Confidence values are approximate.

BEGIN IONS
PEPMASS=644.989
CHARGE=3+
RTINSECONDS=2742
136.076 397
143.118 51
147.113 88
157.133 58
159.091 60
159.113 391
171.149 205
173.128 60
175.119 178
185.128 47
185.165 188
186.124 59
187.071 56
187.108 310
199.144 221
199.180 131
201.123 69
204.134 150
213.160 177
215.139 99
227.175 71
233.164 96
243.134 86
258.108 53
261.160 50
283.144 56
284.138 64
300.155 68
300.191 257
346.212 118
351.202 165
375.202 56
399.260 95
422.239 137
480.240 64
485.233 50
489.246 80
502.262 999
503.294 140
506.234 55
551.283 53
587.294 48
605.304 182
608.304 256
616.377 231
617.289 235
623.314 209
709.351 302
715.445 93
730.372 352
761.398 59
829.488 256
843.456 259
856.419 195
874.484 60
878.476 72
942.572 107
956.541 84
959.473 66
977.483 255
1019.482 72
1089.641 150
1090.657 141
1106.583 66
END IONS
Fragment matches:
  147.11 y1 +K
  204.13 y2 +G
  351.20 y3 +F
  422.24 y4 +A
  551.28 y5 +E
  608.30 y6 +G
  709.35 y7 +T
  856.42 y8 +F
  1019.48 y9 +Y
  187.11 b2 +SV
  300.19 b3 +L
  399.26 b4 +V
  186.12 y2-H2O
  159.11 a2
  258.11 internal GEA
  136.08 Y immonium
Best candidate: SVLVLEDGTYFTGEAFGK
ID confidence: 99%
Chemical formula: C89H133N19O29 | Backbone bonds with an ion: 12 of 17 | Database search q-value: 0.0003 | Protein match: Carbamoyl phosphate synthase small chain (carA, A3DGK9) | Species: Acetivibrio thermocellus | Stretches of unproven order: S1-V2, L5-T9

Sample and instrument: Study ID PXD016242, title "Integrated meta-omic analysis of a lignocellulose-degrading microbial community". Sample conditions: organism: SEM1b microbial consortium (Ruminiclostridium thermocellum, Coprothermobacter proteolyticus, Methanothermobacter thermautotrophicus and others); material: cells from culture; medium: spruce cellulose medium; time: 13 h. The proteins were cleaved with trypsin. Mass spectrometer Q Exactive, fragmentation HCD.